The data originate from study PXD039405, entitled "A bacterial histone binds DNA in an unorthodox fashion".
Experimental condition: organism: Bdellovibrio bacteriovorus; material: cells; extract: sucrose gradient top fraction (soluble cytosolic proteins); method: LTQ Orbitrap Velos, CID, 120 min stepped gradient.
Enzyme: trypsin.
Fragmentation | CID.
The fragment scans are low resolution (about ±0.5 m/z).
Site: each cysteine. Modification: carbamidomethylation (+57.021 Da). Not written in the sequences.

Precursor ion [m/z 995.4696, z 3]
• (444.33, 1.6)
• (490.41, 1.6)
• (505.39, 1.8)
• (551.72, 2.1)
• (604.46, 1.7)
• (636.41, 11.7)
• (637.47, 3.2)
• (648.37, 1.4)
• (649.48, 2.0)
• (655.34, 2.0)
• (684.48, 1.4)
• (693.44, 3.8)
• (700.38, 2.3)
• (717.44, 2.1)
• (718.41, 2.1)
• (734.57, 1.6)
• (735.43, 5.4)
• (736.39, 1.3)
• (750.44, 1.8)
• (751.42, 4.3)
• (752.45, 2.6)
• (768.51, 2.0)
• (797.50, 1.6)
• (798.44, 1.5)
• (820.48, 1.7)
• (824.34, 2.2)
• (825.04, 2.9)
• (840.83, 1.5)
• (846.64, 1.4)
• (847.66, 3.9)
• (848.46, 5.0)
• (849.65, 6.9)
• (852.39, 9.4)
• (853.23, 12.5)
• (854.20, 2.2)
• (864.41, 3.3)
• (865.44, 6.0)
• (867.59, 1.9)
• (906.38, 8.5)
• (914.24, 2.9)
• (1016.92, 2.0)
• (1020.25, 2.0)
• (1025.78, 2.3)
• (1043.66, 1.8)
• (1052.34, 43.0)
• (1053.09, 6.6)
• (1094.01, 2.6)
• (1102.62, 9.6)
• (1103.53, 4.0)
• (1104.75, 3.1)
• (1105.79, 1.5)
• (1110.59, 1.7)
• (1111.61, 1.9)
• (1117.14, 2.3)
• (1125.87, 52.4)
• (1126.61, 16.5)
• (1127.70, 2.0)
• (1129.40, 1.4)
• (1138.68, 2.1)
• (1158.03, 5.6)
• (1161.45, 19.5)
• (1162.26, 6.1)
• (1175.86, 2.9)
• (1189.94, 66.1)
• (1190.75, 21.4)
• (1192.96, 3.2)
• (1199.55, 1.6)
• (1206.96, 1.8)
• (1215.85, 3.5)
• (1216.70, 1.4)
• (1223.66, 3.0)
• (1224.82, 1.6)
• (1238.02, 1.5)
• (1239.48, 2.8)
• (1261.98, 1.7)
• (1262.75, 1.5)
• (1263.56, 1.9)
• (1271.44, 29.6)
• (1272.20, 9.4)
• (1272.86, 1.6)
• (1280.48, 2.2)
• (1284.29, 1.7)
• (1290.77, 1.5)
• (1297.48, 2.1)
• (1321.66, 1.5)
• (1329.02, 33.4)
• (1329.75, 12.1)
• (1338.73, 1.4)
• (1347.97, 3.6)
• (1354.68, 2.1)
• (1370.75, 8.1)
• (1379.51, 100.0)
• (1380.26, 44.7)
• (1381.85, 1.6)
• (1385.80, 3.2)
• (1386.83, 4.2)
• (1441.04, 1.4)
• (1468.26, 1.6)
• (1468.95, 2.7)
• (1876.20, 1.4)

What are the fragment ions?
636.41  y5
751.42  y6 +D
852.39  y7 +T
1102.62  y9 +HI
1385.80  y12 +GLL
693.44  y12++
853.23  y15++ +GM(+15.99)D
1052.34  y19++
1125.87  y20++ +F
1161.45  y21++ +A
1189.94  y22++ +G
1271.44  y23++ +Y
1329.02  y24++ +D
1379.51  y25++ +T
735.43  b7
1223.66  b11
717.44  b7-H2O
718.41  b7-NH3
864.41  b8-H2O
865.44  b8-NH3
637.47  y5 13C
736.39  b7 13C
752.45  y6 13C
1103.53  y9 13C
1224.82  b11 13C

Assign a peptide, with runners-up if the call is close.
NITDYGAFIDLGGM(+15.99)DGLLHITDMSWGR
How sure: 0.99
Could also be: none close

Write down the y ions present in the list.
y5, y6, y7, y9, y12, y15, y19, y20, y21, y22, y23, y24 and y25.

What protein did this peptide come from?
Small ribosomal subunit protein bS1 (AZI86_17715, A0A150WFZ1, Bdellovibrio bacteriovorus), residues 212 to 238 (not unique: other genes encoding it, 2).